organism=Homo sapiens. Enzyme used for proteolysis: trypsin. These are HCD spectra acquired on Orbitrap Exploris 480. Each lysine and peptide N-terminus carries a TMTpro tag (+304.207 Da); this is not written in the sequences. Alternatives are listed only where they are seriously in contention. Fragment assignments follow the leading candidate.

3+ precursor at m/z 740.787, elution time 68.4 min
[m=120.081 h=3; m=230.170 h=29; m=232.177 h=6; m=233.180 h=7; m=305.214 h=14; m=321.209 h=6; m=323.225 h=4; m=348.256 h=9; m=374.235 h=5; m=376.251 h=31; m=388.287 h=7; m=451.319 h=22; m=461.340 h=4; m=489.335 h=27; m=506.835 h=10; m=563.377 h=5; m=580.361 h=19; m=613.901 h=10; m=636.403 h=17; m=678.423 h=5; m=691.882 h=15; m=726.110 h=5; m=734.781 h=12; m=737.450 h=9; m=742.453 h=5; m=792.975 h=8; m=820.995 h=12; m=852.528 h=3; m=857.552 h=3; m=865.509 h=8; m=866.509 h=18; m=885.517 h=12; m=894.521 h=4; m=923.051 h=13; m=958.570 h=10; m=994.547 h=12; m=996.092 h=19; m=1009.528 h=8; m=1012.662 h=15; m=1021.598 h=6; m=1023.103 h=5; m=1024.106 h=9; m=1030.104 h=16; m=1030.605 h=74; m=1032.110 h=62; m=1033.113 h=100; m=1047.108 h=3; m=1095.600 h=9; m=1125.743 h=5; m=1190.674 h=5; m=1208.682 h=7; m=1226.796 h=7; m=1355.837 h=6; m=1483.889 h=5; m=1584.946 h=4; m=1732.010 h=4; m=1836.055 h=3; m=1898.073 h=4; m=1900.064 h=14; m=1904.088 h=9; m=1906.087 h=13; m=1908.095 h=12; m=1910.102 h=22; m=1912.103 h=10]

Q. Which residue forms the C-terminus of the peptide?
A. K (lysine).

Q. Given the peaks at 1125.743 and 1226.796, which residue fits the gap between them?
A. Gap of 101.053 observed, consistent with residue mass 101.048 for threonine (T).

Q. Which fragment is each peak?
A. b1+ 376.251; b2+ 489.335; y1+ 451.319; y2+ 580.361; y9++ 866.509; b3+ 636.403; y3+ 1012.662; whole tag 305.214; y10++ 923.051; b9++ 820.995; b10++ 885.517; b6+ 994.547; precursor-H2O+++ 734.781; y3++ 506.835; y5++ 613.901; b7+ 1095.600; b4+ 737.450; a1+ 348.256; y8++ 792.975; b5+ 865.509; y5+ 1226.796; b8+ 1208.682; y6+ 1355.837; b8-H2O+ 1190.674; y4++ 563.377; y4+ 1125.743; y6++ 678.423; y7+ 1483.889; y7++ 742.453; y9+ 1732.010; y8+ 1584.946; a2+ 461.340; F immonium 120.081

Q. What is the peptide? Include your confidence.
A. AIFTQETIKEK
Assignment confidence: 0.99